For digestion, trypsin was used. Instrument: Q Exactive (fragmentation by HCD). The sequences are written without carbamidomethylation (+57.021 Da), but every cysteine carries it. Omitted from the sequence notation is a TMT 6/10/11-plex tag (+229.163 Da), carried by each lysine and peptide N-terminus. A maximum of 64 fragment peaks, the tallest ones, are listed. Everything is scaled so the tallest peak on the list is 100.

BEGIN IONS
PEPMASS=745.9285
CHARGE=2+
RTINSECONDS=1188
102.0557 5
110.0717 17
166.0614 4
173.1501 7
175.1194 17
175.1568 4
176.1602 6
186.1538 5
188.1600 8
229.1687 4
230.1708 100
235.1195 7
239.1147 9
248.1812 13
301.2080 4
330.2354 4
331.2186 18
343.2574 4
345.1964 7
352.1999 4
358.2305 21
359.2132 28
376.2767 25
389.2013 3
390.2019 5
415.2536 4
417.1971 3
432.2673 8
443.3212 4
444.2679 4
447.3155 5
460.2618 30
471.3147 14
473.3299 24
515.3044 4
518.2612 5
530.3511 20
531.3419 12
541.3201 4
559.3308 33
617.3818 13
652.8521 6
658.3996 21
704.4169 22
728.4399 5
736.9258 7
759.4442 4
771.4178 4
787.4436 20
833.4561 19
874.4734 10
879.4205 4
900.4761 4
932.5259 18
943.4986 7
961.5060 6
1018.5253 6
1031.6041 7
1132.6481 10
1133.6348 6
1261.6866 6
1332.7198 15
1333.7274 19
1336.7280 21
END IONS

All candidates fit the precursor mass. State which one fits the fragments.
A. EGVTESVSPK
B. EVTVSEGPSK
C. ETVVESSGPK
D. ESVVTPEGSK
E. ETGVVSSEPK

C, peptide ETVVESSGPK. The b and y ions that match come to 6 for A, 9 for B, 17 for C, 3 for D and 7 for E.

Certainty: 99%
Labelled peaks:
immonium E 102.0557
cleaved tag 230.1708
a1 331.2186
b1 359.2132
y1 376.2767
a2 432.2673
b2 460.2618
y2 473.3299
y3 530.3511
b3-H2O 541.3201
b3 559.3308
y4 617.3818
b4 658.3996
y5 704.4169
prec-H2O^2 736.9258
a5 759.4442
b5 787.4436
y6 833.4561
b6 874.4734
y7 932.5259
b7-H2O 943.4986
b7 961.5060
b8 1018.5253
y8 1031.6041
y9 1132.6481